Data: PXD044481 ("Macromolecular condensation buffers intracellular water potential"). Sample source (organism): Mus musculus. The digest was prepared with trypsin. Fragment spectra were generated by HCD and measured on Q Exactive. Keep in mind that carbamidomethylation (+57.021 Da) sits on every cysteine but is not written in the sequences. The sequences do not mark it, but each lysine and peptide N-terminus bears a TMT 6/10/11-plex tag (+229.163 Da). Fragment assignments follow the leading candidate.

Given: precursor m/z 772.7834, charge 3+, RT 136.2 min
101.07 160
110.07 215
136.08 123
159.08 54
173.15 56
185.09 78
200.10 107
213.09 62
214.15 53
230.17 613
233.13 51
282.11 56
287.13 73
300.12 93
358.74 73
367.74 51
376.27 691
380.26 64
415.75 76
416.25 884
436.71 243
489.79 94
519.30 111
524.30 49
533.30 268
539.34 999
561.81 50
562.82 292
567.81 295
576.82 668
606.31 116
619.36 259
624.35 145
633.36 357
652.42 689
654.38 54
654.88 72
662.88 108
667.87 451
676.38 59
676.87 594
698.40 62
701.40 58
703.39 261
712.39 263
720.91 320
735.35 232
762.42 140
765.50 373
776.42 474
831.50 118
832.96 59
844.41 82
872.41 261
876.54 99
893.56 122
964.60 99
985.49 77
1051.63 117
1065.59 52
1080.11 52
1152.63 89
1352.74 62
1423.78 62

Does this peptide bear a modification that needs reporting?
Negative.

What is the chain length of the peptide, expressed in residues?
Its length is 14 residues.

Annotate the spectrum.
376.27: y1
539.34: y2
652.42: y3
765.50: y4
893.56: y5
964.60: y6
1051.63: y7
358.74: b2++
831.50: b3
416.25: b3++
489.79: b4++
1065.59: b5
533.30: b5++
1152.63: b6
576.82: b6++
633.36: b7++
1352.74: b8
676.87: b8++
1423.78: b9
712.39: b9++
776.42: b10++
832.96: b11++
876.54: y5-NH3
524.30: b5-H2O++
567.81: b6-H2O++
624.35: b7-H2O++
667.87: b8-H2O++
703.39: b9-H2O++
159.08: internal-SA
200.10: internal-AQ
287.13: internal-SAQ
101.07: imm. Q
136.08: imm. Y
230.17: cleaved tag

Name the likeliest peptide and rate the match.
{"KEDFSSLSAQLLYK": 0.99}

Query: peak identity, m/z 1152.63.
m/z 1152.63 is b6: the first 6 residues (KEDFSS), charge 1+.

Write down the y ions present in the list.
y1, y2, y3, y4, y5, y6 and y7.